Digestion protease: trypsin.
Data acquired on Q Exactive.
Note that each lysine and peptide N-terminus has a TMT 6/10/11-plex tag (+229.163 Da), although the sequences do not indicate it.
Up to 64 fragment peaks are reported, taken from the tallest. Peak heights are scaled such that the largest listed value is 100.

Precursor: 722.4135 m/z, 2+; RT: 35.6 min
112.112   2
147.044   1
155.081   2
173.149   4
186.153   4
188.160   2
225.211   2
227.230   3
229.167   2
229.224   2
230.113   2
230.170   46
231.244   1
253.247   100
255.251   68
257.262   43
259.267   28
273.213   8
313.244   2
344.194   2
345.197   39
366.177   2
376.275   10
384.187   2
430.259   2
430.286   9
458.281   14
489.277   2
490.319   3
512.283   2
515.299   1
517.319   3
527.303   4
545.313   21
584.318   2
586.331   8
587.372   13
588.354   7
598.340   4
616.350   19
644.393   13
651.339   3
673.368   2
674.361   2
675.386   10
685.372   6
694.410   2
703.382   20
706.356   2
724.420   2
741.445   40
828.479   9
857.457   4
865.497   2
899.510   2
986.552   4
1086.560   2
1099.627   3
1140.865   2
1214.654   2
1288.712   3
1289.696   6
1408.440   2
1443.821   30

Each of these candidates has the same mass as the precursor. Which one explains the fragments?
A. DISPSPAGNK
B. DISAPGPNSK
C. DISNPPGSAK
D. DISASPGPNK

D - DISASPGPNK. Series b and y, matched ions: 8 for A, 9 for B, 7 for C and 15 for D.

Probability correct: 99%
Interpreted peaks:
ion	m/z
y1	376.275
y2	490.319
y3	587.372
y4	644.393
y5	741.445
y6	828.479
y7	899.510
y8	986.552
y9	1099.627
b1	345.197
b2	458.281
b3	545.313
b4	616.350
b5	703.382
b7	857.457
y5-NH3	724.420
b3-H2O	527.303
b4-H2O	598.340
b5-H2O	685.372
a2	430.286
a3	517.319
a4	588.354
a5	675.386
precursor	1443.821
internal-PGPN	366.177
whole tag	230.170